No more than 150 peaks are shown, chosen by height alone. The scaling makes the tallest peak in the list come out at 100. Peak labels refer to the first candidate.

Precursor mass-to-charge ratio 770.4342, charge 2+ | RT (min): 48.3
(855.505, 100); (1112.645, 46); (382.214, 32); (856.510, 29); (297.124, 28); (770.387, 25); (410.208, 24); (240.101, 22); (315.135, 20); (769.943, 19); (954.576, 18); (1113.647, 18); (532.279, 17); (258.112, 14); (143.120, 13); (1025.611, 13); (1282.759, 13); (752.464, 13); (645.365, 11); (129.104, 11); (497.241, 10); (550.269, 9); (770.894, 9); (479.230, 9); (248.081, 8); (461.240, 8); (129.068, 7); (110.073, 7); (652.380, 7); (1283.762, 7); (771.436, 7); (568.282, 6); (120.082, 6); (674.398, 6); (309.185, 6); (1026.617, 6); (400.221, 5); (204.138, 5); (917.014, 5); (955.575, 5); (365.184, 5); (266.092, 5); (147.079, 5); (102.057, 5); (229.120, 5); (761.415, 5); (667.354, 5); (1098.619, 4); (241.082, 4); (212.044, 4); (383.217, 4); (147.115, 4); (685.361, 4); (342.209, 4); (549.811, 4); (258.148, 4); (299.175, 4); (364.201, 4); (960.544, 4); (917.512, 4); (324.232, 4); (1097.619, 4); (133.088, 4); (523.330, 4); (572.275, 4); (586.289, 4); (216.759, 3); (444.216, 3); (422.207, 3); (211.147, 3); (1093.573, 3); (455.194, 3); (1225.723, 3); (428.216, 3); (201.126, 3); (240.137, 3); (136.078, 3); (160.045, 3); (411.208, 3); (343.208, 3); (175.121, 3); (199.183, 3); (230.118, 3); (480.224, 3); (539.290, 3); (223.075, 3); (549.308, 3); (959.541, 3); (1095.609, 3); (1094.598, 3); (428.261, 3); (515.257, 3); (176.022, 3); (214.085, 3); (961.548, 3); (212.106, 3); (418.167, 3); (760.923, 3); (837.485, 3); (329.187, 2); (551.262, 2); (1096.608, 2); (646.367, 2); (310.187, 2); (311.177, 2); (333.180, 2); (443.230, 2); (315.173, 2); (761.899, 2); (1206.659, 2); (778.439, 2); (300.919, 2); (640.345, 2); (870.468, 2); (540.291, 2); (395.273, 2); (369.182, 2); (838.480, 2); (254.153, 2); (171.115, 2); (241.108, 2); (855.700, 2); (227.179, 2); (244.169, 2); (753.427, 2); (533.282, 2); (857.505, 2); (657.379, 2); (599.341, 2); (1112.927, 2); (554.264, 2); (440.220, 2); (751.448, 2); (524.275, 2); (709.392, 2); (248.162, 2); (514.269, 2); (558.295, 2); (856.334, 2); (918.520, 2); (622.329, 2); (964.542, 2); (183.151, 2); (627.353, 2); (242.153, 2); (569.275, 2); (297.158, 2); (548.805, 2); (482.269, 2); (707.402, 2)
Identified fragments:
- y1, 147.115
- y2, 204.138
- y3, 333.180
- y4, 461.240
- y5, 532.279
- y6, 645.365
- y8, 855.505
- y8^2+, 428.261
- y9, 954.576
- y10, 1025.611
- y11, 1112.645
- y12, 1225.723
- y13, 1282.759
- b2, 258.112
- b3, 315.135
- b4, 428.216
- b5, 515.257
- b6, 586.289
- b7, 685.361
- y1-H2O, 129.104
- y3-H2O, 315.173
- y4-H2O, 443.230
- y4-NH3, 444.216
- y5-H2O, 514.269
- y6-H2O, 627.353
- y8-H2O, 837.485
- y11-NH3, 1095.609
- b2-H2O, 240.101
- b2-NH3, 241.082
- b3-H2O, 297.124
- b4-H2O, 410.208
- b5-H2O, 497.241
- b6-H2O, 568.282
- b7-H2O, 667.354
- a1, 102.057
- a2, 230.118
- a4, 400.221
- a6, 558.295
- internal GI-CO, 143.120
- internal GI, 171.115
- internal PI-CO, 183.151
- internal II-CO, 199.183
- internal IS, 201.126
- internal PI, 211.147
- internal II, 227.179
- internal GIS-H2O, 240.137
- internal GIS, 258.148
- internal QGI, 299.175
- internal PII, 324.232
- internal GISA, 329.187
- internal PIIA, 395.273
- internal PIIAQ, 523.330
- b4-H2O isotope, 411.208
- y5 isotope, 533.282
- y6 isotope, 646.367
- y8 isotope, 856.510
- y9 isotope, 955.575
- y10 isotope, 1026.617
- y11-NH3 isotope, 1096.608
- y11 isotope, 1113.647
- y13 isotope, 1283.762
Sequence: EQGISAVPIIAQEGK
Chance of being right: 99%
Next best: none
Theoretical neutral mass: 1538.8304 Da; Precursor error: +15.2 ppm; Intensity explained: 60%; Cleavages seen: 12 of 14; Source protein: Ribosome biogenesis GTPase A (ylqF, A0A2R8A0Z3); Position in protein: 77-91; Protein's organism: Carnobacterium divergens; Measured neutral mass: 1538.854 Da

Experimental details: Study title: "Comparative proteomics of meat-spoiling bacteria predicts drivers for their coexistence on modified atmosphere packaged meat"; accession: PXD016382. Conditions of this sample: material: bacterial cells; medium: meat simulation medium; time: exponential growth phase. For digestion, trypsin was used. Fragmentation by HCD; spectra measured on Q Exactive HF-X.